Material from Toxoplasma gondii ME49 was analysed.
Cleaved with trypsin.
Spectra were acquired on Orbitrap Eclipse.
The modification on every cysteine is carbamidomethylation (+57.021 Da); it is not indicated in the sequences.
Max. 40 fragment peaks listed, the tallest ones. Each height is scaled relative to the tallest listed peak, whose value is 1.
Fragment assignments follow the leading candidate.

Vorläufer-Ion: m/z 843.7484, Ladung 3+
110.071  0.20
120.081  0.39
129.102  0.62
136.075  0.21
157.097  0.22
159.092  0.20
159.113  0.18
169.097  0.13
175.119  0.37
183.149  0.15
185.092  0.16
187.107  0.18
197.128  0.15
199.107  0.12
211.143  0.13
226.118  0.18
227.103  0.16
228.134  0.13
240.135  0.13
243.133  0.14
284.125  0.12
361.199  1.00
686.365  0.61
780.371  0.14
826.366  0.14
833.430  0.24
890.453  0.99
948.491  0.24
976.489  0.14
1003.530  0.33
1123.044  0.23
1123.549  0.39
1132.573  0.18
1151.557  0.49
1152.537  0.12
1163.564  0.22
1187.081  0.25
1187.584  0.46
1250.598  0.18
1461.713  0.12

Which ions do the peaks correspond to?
{"175.119": "y1", "361.199": "y2", "686.365": "y5", "833.430": "y6", "890.453": "y7", "1003.530": "y8", "1163.564": "y9", "1250.598": "y10", "1123.044": "y19++", "1151.557": "y20++", "1187.081": "y21++", "157.097": "b2", "228.134": "b3", "948.491": "b10", "1132.573": "b12", "129.102": "a2", "183.149": "int(PL-CO)", "185.092": "int(PS)", "199.107": "int(PE-CO)", "211.143": "int(PL)", "226.118": "int(AGP)", "227.103": "int(PE)", "284.125": "int(GPE)", "120.081": "imm F", "159.092": "imm W", "1123.549": "y19++ iso1", "1187.584": "y21++ iso1"}

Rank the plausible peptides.
  GVAGPERPPSPSFSCLGFPLDWR (99%)

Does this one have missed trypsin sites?
No, none.

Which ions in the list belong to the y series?
y1, y2, y5, y6, y7, y8, y9, y10, y19, y20 and y21.

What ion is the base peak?
The m/z 361.199 peak is y2, meaning the last 2 residues (WR), charge 1+.